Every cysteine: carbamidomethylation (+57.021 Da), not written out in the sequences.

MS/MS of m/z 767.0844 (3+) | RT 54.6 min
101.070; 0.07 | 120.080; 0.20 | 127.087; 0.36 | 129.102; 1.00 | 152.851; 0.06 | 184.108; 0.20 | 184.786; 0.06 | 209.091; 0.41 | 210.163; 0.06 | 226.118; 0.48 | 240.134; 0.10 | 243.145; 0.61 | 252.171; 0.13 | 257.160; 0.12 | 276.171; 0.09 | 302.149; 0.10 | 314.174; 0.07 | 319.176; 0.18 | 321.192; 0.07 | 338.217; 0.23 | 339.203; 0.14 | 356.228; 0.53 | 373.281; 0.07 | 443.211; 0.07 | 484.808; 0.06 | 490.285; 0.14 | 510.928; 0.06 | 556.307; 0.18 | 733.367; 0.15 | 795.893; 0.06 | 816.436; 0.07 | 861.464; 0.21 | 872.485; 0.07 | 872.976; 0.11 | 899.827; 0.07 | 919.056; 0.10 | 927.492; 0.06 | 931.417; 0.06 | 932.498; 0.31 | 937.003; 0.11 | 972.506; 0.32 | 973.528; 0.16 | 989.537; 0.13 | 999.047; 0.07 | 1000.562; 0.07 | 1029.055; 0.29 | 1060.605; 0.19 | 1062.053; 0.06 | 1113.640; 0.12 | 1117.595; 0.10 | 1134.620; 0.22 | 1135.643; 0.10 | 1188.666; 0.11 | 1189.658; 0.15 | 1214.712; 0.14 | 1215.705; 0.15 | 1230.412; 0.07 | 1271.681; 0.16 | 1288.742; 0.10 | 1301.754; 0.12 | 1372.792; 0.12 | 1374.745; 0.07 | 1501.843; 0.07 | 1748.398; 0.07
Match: NKLAELEEALQKAKQDMARL (99%)
PTMs: none | Chemical formula: C98H171N29O32S | Precursor error: -2.3 ppm | From protein: Keratin, type II cytoskeletal 5 (KRT5, P13647) | Position in protein: 430-449 | Stretches of unproven order: N1-K2, L6-E7, Q15-D16, M17-L20
Matched peaks: b2 at 243.145, b3 at 356.228, b2-NH3 at 226.118, y17²⁺ at 972.506, y8 at 932.498, y18²⁺ at 1029.055, b3-H2O at 338.217, y7 at 861.464, y9 at 1060.605, b5 at 556.307, y6 at 733.367, b3-NH3 at 339.203, y4 at 490.285, y11 at 1301.754, y12 at 1372.792, int QK at 257.160, y16²⁺ at 937.003, y10 at 1188.666, y13 at 1501.843, Imm-Q at 101.070, int LAE at 314.174, y15²⁺ at 872.485, b8 at 927.492

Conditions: The sample originates from Homo sapiens. Fragmentation mode: HCD.